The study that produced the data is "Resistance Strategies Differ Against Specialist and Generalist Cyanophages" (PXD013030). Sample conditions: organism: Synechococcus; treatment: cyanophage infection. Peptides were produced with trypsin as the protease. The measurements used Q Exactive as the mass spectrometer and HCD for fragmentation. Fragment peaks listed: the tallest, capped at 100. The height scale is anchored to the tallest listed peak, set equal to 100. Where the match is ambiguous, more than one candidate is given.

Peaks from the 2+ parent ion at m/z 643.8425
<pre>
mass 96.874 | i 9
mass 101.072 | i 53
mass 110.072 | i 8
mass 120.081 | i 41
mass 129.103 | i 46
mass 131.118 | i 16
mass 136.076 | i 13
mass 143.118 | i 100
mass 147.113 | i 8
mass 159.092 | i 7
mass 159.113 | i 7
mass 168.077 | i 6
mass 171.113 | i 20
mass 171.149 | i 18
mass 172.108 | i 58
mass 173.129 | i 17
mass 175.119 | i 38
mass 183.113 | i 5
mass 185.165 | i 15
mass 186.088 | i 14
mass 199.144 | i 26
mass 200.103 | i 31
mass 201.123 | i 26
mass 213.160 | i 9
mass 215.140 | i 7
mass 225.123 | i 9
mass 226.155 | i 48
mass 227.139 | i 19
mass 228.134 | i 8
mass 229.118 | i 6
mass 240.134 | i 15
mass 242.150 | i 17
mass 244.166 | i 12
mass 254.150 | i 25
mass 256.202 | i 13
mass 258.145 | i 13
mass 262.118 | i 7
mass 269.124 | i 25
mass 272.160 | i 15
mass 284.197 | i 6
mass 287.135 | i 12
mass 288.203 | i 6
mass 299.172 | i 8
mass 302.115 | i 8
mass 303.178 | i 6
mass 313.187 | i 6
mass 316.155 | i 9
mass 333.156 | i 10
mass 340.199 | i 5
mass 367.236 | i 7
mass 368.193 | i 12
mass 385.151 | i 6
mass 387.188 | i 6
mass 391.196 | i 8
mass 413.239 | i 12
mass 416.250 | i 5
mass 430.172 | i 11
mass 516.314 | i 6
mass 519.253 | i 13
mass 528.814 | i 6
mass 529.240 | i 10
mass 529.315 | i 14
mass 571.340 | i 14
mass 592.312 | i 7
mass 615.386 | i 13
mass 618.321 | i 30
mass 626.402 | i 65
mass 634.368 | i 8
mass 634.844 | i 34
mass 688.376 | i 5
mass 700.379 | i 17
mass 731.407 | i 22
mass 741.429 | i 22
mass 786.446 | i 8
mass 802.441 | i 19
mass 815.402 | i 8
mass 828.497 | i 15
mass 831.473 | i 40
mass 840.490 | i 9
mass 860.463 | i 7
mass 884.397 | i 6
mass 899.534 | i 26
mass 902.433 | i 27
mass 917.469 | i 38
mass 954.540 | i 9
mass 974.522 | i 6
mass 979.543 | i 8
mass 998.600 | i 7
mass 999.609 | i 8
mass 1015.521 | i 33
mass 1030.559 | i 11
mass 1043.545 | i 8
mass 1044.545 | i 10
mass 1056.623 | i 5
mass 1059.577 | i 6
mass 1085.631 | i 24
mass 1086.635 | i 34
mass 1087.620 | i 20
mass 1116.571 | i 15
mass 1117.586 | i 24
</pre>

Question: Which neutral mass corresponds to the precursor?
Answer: M = (m/z − 1.00728) × 2 = 1285.670 Da.

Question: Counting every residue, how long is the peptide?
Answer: It contains 10 residues.

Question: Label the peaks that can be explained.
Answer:
y1 +R: 175.12
y4 +PIW: 571.34
y5 +E: 700.38
y6 +D: 815.40
y7 +S: 902.43
y8 +I: 1015.52
y9 +T: 1116.57
b1 +(cam)-L: 171.11
b2 +T: 272.16
b2-H2O: 254.15
b3-H2O: 367.24
a1: 143.12
a2: 244.17
imm. W: 159.09

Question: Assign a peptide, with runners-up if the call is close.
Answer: (cam)-LTISDEPIWR
Confidence in the match: 0.85
Other candidates: something unlisted (confidence 0.15)

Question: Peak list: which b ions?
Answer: b1 and b2.